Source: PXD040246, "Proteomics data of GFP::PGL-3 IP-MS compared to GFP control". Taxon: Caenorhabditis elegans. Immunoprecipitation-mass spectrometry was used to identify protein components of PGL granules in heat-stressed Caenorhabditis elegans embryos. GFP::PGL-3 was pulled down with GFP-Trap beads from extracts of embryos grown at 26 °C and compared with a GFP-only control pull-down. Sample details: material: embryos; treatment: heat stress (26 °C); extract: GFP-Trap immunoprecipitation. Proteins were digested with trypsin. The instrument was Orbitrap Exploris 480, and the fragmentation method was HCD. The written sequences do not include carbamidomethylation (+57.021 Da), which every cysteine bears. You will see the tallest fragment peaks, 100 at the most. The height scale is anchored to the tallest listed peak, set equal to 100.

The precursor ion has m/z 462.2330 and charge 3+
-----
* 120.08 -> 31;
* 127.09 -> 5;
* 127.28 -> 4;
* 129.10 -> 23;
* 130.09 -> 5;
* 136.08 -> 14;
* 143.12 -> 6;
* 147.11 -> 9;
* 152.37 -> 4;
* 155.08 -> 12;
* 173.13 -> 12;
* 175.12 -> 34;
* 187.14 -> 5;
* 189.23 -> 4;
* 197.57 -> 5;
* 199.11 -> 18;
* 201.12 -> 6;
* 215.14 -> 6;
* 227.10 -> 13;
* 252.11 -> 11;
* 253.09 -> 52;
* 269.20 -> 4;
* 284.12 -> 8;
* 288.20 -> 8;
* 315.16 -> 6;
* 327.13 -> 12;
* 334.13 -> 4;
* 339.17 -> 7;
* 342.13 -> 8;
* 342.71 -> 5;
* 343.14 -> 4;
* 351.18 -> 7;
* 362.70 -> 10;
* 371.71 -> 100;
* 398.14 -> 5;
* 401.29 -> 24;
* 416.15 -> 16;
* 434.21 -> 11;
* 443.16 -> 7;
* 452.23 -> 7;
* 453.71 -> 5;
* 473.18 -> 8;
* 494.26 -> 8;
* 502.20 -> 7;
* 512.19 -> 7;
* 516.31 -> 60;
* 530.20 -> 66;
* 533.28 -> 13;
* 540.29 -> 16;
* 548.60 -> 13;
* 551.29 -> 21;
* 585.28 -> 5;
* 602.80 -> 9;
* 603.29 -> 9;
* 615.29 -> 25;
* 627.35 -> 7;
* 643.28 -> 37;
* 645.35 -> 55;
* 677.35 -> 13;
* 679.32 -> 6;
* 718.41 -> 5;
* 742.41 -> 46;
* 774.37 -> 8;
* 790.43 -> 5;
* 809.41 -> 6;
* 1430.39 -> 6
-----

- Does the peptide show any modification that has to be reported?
  No modification to report.

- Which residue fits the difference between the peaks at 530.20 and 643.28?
  That is a gap of 113.08, so it matches leucine or isoleucine (L/I) (residue mass 113.08).

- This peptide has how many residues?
  12 residues in total.

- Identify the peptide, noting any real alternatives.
  DHYGGIPEDLIR (prob. 0.99)

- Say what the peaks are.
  [(371.71, "y(6)++"), (530.20, "b(5)"), (516.31, "y(4)"), (645.35, "y(5)"), (253.09, "b(2)"), (742.41, "y(6)"), (643.28, "b(6)"), (175.12, "y(1)"), (615.29, "a(6)"), (401.29, "y(3)"), (199.11, "internal PE-CO"), (416.15, "b(3)"), (136.08, "Y immonium"), (227.10, "internal PE"), (362.70, "y(6)-H2O++"), (288.20, "y(2)"), (342.13, "internal PED"), (473.18, "b(4)"), (627.35, "y(5)-H2O"), (502.20, "a(5)"), (512.19, "b(5)-H2O"), (398.14, "b(3)-H2O")]

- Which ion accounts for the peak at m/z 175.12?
  The peak at m/z 175.12 is assigned to y(1), which represents the last residue (R), charge 1+.

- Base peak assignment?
  mz=371.71; ion=y(6)++; description=the last 6 residues (PEDLIR), charge 2+

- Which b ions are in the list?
  b2, b3, b4, b5 and b6.